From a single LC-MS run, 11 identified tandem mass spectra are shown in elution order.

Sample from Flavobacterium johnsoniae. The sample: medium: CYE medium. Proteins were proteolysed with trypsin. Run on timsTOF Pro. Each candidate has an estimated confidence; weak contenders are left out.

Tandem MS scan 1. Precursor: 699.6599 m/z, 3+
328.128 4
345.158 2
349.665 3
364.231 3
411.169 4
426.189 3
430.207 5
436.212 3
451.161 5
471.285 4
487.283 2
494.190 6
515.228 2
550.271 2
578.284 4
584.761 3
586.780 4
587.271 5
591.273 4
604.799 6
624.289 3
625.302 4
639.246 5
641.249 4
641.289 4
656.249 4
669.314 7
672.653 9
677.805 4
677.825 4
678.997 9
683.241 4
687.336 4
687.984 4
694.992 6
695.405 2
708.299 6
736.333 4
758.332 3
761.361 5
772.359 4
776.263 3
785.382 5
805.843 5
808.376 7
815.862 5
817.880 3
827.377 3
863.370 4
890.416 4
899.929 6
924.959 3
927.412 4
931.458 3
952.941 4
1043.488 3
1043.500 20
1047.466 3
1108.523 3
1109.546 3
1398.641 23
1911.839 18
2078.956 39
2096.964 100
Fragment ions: y4 at 487.283; y9 at 1043.500; y10++ +E at 586.780; y16 at 1911.839; b10++ at 584.761; b14++ at 805.843; b15++ +D at 863.370; b16++ +K at 927.412; y12-H2O++ at 677.825; y15-NH3++ at 890.416; b6-NH3 at 708.299; b7-H2O at 808.376; prec at 2096.964
Interpretation: GKDYNFTVENM[Oxidation]SAHDKPK 90%
Explained intensity: 40%; Protein: Outermembrane protein (SAMN05444388_10461, A0A1M5M656); Observed mass: 2095.958 Da

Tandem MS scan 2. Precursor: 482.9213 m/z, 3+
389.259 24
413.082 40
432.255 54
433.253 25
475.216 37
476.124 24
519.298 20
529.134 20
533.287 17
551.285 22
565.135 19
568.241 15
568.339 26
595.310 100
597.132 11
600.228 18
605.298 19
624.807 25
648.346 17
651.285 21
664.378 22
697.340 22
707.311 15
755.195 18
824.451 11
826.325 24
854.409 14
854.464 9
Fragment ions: y4 at 432.255; y5 +Y at 595.310; y11++ at 624.807; b5 at 551.285; b6 +L at 664.378; b5-H2O at 533.287
Interpretation: VVHNTLGMYGSIR 90%
Explained intensity: 35%; Observed mass: 1445.742 Da

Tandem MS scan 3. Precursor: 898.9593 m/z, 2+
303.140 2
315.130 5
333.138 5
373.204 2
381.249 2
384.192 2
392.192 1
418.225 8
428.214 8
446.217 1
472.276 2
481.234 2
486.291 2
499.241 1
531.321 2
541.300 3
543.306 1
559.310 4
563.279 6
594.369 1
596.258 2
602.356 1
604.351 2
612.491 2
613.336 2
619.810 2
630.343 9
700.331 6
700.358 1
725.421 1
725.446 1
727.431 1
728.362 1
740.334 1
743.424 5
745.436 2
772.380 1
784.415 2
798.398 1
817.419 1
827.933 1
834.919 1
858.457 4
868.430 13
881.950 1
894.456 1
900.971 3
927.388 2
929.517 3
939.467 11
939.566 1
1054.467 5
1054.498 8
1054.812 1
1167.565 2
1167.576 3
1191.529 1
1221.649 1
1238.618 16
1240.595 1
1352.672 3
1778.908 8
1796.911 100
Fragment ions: y6 at 563.279; y7 +H at 700.331; y9 +PA at 868.430; y10 +A at 939.467; y11 +D at 1054.498; y12 +L at 1167.576; y13 +A at 1238.618; y13++ at 619.810; b4 at 333.138; b5 +I at 446.217; b6 +I at 559.310; b7 +A at 630.343; b8 +L at 743.424; b9 +D at 858.457; b4-H2O at 315.130; b5-H2O at 428.214; b6-H2O at 541.300; b8-H2O at 725.421; prec at 1796.911
Interpretation: SGSTIIALDAPAHGQSSGK 99%
Explained intensity: 71%; Protein: Alpha/beta hydrolase fold (SAMN05444388_103219, A0A1M5KUM5); Observed mass: 1795.904 Da

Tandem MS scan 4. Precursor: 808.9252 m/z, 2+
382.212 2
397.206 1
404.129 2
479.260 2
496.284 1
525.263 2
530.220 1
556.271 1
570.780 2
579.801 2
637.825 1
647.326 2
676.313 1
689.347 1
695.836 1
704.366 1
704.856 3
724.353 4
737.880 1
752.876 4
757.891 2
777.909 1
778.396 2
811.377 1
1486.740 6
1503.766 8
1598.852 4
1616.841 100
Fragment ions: y4 at 525.263; y13 at 1503.766; b4 at 382.212; b5 +P at 479.260; b8 +IAD at 778.396; y11-H2O++ at 637.825; y13-NH3 at 1486.740; prec at 1616.841
Interpretation: IPNGPIADKWTNYK 90%
Explained intensity: 77%; Observed mass: 1615.836 Da

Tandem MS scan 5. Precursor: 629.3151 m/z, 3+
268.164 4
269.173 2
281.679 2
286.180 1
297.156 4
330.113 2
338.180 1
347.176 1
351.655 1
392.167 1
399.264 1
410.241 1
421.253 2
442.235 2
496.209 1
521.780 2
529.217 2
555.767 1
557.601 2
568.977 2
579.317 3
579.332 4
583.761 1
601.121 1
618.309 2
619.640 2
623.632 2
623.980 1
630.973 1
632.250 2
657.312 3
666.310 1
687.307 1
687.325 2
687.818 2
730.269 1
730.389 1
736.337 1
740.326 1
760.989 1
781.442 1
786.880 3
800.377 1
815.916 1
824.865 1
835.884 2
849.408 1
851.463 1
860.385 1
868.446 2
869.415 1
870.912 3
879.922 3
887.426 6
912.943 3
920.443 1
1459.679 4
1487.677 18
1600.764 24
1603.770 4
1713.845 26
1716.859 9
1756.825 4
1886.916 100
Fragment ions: y3 +VFR at 421.253; y5 +GT at 579.332; y9++ at 521.780; y12++ +DSE at 687.325; y13 +N at 1487.677; y14 +I at 1600.764; y15 +I at 1713.845; b3 +ATI at 286.180; b4 +I at 399.264; b3-H2O at 268.164; prec-NH3+++ at 623.632
Interpretation: ATIINDSEGKDYGTVFR 90%
Explained intensity: 29%; Protein: Hypothetical lipoprotein (Fjoh_0971, A5FLB3); Observed mass: 1884.923 Da

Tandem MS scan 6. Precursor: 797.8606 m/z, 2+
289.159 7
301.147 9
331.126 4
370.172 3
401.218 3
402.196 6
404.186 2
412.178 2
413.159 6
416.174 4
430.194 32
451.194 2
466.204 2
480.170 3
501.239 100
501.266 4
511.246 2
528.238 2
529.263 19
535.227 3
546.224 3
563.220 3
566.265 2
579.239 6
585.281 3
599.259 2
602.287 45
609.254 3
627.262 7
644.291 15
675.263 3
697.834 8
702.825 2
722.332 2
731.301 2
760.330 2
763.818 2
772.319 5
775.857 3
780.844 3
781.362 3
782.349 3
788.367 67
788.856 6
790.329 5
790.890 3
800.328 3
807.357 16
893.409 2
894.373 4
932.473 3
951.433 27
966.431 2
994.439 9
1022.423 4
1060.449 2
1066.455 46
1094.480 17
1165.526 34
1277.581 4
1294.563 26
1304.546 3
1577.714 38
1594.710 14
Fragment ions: y2 +NR at 289.159; y3 +D at 404.186; y4 +P at 501.239; y5 +T at 602.287; y6 +W at 788.367; y7 +Y at 951.433; y8 +D at 1066.455; y9 +V at 1165.526; y10 +E at 1294.563; b3 +SNV at 301.147; b4 +E at 430.194; b5 +V at 529.263; b6 +D at 644.291; b7 +Y at 807.357; b9 +WT at 1094.480; b4-H2O at 412.178; b4-NH3 at 413.159; b5-H2O at 511.246; b6-NH3 at 627.262; b7-NH3 at 790.329; a4 at 402.196; a5 at 501.266; prec-H2O++ at 788.856; prec at 1594.710; int(YWT) at 451.194
Interpretation: SNVEVDYWTPDNR 99%
Explained intensity: 76%; Protein: TonB-linked outer membrane protein, SusC/RagA family (SAMN05444388_11739, A0A1M5VFT2); Observed mass: 1593.707 Da

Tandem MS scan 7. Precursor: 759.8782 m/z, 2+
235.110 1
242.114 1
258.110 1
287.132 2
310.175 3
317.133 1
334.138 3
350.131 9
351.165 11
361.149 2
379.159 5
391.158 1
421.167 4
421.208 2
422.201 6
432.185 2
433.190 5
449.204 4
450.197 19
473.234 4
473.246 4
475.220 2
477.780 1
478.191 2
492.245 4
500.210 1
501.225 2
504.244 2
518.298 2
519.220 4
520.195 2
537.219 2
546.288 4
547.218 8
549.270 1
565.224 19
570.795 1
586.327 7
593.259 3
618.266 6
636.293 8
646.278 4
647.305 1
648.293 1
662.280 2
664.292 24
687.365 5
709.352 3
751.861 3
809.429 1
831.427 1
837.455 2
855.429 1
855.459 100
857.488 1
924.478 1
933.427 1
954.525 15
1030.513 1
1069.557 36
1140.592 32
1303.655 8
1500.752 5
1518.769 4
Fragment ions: y2 +YK at 310.175; y3 +Y at 473.234; y4 +L at 586.327; y5 +T at 687.365; y7 +PA at 855.459; y8 +V at 954.525; y9 +D at 1069.557; y10 +A at 1140.592; y10++ at 570.795; y11 +Y at 1303.655; b4 at 379.159; b5 +A at 450.197; b6 +D at 565.224; b7 +V at 664.292; b10 +PAT at 933.427; y7-H2O at 837.455; b4-H2O at 361.149; b5-H2O at 432.185; b6-H2O at 547.218; b7-H2O at 646.278; a4 at 351.165; a5 at 422.201; a7 at 636.293; int(YAD) at 350.131; int(AYAD) at 421.167; int(YADV) at 449.204; int(PATLY) at 546.288; int(PATLYY) at 709.352
Interpretation: SGAYADVPATLYYK 99%
Explained intensity: 82%; Protein: Starch-binding associating with outer membrane (SAMN05444388_103165, A0A1M5KPU8); Observed mass: 1517.742 Da

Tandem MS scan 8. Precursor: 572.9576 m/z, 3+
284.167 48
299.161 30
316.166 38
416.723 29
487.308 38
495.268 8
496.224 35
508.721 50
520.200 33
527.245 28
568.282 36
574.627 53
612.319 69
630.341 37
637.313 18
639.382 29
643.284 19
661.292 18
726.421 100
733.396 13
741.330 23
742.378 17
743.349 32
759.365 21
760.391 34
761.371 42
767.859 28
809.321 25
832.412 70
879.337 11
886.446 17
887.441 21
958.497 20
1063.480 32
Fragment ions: y2 +HK at 284.167; y5 +LIE at 639.382; y6 +S at 726.421; y7 +C[Carbamidomethyl] at 886.446; y11++ at 637.313; y13++ +ML at 759.365; b7 at 760.391; b9++ +AC[Carbamidomethyl] at 496.224; b6-NH3 at 612.319; b7-H2O at 742.378; b7-NH3 at 743.349; int(AML) at 316.166
Interpretation: KAMLANMAC[Carbamidomethyl]SLIEHK 99%
Explained intensity: 41%; Protein: Large ribosomal subunit protein bL17 (rplQ, A5FN14); Observed mass: 1715.851 Da

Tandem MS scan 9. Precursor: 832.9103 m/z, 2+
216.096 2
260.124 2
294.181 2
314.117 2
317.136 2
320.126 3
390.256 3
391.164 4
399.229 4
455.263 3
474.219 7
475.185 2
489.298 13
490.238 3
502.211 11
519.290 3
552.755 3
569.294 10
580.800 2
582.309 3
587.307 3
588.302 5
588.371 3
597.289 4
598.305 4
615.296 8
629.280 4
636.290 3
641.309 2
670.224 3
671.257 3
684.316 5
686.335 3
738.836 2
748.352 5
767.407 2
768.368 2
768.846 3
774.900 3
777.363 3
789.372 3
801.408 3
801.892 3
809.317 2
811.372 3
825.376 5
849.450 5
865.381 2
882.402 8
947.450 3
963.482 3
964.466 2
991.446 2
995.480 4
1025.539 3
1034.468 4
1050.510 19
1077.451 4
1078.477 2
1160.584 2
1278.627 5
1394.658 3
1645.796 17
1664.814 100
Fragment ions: y4 at 489.298; y5 +V at 588.371; y8 +DEM at 963.482; y9 +S at 1050.510; y10++ +L at 582.309; y11 +D at 1278.627; b5 at 502.211; b6 +L at 615.296; b10 at 1077.451; y13-H2O++ at 738.836; b6-H2O at 597.289; b7-H2O at 684.316; a5 at 474.219; a6 at 587.307; int(DEMV) at 475.185
Interpretation: LGTDDLSDEMVTIQK 90%
Explained intensity: 25%; Protein: Helix-turn-helix domain-containing protein (SAMN05444388_101657, A0A1M5H1C5); Observed mass: 1663.806 Da

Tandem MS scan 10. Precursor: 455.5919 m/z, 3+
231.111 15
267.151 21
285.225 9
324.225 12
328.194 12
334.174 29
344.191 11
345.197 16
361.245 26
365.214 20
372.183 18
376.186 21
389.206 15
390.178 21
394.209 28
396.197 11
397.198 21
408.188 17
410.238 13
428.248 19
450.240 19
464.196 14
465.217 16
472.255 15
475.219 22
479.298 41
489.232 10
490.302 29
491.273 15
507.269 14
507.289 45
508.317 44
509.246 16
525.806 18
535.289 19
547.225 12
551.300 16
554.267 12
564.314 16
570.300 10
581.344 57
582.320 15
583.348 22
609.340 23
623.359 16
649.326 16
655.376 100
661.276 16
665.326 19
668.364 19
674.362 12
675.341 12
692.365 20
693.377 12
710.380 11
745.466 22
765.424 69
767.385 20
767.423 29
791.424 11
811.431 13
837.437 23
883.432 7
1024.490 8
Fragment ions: y3 +TLK at 361.245; y4 +F at 508.317; y5 +F at 655.376; y5++ at 328.194; y9++ at 525.806; b6 at 582.320; b7 +Q at 710.380; y4-H2O at 490.302; y6-H2O at 765.424; y10-NH3++ at 581.344; b4-H2O at 394.209; b5-H2O at 507.289; b6-H2O at 564.314; b7-H2O at 692.365
Interpretation: EGKPLGQFFTLK 90%
Explained intensity: 37%; Protein: SusC-like TonB-dependent receptor (Fjoh_3127, A5FF77); Observed mass: 1363.754 Da

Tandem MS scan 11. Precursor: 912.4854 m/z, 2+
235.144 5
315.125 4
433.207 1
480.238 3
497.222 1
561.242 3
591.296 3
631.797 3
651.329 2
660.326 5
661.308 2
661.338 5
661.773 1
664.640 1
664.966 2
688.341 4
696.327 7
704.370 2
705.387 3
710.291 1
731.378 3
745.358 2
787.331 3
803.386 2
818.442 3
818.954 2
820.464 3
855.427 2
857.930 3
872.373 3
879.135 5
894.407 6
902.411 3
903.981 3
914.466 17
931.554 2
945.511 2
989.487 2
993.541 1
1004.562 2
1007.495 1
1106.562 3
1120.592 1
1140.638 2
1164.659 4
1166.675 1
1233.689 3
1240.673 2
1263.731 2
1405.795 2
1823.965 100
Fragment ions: y5 at 591.296; y6 +L at 704.370; y10 at 1164.659; y11 +V at 1263.731; y14++ +KDE at 818.442; b5 at 561.242; b6 +V at 660.326; b8 +YA at 894.407; b9 +L at 1007.495; b10 +I at 1120.592; b11 +L at 1233.689; b9-H2O at 989.487; prec-NH3++ at 903.981; prec at 1823.965
Interpretation: TSKDEVYALILSDLEK 90%
Explained intensity: 55%; Protein: RagB/SusD domain protein (Fjoh_4433, A5FBI4); Observed mass: 1822.956 Da